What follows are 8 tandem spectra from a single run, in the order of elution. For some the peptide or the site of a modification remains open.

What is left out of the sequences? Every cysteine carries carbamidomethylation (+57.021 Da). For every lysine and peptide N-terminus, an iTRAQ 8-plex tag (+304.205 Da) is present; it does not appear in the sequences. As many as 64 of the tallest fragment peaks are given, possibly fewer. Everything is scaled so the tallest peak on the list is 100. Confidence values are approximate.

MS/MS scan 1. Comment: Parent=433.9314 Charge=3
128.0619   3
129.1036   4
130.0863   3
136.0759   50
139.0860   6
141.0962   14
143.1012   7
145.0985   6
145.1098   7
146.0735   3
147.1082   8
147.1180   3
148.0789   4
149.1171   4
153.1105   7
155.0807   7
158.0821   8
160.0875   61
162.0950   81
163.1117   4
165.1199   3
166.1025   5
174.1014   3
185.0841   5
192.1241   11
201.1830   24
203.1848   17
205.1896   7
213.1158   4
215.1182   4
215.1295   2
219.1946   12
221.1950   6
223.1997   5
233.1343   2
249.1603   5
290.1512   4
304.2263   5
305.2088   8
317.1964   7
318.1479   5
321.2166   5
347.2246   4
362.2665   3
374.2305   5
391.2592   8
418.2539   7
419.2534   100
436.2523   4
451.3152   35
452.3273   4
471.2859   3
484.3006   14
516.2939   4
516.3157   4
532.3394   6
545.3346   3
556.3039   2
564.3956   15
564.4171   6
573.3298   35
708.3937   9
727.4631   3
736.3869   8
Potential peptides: none found

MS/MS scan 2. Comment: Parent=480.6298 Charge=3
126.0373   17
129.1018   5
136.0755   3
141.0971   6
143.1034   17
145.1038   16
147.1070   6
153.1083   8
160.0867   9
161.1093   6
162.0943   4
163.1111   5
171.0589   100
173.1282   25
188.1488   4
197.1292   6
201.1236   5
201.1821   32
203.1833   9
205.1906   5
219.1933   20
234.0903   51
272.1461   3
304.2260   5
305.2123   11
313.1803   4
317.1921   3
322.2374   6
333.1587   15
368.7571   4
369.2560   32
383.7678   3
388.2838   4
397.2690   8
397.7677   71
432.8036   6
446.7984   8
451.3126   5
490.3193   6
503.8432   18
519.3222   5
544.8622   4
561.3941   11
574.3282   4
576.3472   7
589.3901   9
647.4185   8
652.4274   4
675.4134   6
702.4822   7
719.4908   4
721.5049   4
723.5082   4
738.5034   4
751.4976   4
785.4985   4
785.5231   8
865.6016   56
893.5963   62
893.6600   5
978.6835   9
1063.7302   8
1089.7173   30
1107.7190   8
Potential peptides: no reliable match

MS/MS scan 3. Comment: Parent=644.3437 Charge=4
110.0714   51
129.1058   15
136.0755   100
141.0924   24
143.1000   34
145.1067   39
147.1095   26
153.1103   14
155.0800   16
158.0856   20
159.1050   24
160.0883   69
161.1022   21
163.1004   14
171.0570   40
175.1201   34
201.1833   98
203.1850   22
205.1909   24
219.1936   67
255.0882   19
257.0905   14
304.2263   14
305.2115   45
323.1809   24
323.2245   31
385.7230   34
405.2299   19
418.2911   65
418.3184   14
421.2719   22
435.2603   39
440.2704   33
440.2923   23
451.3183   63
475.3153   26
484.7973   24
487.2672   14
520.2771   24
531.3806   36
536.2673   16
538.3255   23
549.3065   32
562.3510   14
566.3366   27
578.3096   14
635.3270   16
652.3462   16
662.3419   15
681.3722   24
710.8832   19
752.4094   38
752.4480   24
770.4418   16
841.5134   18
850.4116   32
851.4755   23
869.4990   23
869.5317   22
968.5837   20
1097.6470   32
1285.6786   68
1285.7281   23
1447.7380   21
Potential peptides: none found

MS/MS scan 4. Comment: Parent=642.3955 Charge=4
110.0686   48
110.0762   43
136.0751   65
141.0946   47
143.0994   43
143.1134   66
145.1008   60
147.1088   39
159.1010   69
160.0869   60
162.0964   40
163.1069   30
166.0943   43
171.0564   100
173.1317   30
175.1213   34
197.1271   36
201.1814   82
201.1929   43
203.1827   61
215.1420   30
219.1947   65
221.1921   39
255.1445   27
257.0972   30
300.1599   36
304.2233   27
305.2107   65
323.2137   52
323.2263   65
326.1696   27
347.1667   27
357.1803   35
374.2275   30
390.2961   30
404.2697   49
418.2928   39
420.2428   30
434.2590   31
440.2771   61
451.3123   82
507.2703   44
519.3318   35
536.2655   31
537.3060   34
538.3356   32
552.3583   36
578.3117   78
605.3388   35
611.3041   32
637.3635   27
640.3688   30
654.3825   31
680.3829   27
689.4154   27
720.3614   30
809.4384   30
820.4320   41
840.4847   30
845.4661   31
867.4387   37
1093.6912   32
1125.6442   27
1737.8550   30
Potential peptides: no confident match

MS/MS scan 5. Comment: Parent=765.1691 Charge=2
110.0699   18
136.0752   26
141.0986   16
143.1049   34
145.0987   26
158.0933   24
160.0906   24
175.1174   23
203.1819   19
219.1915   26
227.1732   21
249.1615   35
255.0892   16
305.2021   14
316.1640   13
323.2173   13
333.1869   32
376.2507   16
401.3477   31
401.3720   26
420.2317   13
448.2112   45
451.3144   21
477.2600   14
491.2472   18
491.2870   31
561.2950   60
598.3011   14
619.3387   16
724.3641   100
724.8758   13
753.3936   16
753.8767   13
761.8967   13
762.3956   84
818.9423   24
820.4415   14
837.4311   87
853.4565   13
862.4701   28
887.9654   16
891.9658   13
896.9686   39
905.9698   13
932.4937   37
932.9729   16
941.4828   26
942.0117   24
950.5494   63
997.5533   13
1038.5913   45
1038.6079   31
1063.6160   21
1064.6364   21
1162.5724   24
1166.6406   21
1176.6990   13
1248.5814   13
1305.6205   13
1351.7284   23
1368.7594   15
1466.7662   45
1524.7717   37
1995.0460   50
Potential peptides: no confident match

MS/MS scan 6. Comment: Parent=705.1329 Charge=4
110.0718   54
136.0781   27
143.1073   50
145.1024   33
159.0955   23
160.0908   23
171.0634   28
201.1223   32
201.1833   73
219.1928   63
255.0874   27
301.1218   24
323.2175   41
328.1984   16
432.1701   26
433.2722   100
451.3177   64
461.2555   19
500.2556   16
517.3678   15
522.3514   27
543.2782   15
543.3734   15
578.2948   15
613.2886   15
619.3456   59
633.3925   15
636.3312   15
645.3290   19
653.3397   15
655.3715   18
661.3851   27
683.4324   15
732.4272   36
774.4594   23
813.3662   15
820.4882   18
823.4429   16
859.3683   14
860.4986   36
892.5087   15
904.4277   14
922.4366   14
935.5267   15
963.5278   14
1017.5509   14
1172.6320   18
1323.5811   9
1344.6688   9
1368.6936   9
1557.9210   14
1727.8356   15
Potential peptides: unknown

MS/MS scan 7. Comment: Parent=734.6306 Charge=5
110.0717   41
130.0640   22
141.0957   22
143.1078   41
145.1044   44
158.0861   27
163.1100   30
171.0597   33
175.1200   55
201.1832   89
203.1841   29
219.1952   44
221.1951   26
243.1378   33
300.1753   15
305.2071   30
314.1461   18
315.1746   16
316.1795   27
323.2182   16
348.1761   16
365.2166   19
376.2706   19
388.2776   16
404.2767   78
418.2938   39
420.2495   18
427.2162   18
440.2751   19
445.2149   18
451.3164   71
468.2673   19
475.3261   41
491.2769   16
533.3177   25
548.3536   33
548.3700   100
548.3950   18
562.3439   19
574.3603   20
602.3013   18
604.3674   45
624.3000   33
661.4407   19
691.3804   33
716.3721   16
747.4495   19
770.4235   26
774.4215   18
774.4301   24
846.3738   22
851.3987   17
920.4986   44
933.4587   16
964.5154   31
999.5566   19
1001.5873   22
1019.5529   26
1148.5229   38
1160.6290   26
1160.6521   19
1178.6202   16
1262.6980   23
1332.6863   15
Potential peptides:
1) VAESTQVLELPFKGDDITMVLILPK	90%
Interpreted peaks: b(1) (404.28), y(1) (451.32), b(2) (475.33), y(2) (548.37), b(3) (604.37), b(4) (691.38), b(5)-H2O (774.43), b(6) (920.50), b(7) (1019.55), b(16)-H2O 2+ (1160.63)

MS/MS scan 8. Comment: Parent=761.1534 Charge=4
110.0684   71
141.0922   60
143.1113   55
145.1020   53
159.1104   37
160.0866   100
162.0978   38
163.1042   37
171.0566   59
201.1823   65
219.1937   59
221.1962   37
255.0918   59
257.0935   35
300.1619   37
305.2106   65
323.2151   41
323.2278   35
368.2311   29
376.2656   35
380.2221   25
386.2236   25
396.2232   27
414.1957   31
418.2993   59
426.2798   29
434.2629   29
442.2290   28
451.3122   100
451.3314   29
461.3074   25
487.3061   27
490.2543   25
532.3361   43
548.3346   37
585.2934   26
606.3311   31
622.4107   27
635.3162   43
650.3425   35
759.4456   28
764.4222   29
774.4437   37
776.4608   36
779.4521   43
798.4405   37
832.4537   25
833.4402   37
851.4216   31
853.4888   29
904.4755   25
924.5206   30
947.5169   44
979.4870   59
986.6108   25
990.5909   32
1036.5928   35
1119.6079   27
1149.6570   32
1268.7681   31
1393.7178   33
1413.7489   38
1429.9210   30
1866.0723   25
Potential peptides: none found

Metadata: The sample derives from Mus musculus. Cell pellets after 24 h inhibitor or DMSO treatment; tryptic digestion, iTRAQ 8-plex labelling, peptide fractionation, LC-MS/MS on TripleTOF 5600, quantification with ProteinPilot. Experimental condition: material: cultured fibroblast cells; time: 24 h treatment; medium: DMEM with 10% fetal bovine serum; mixed in run: normal NIH-3T3 and Ras-transformed NIH-3T3 cells treated with vehicle (DMSO), geldanamycin, PU-H71 or pochoxime A. The protease used was trypsin. Measurements were performed with TripleTOF 5600 as the instrument.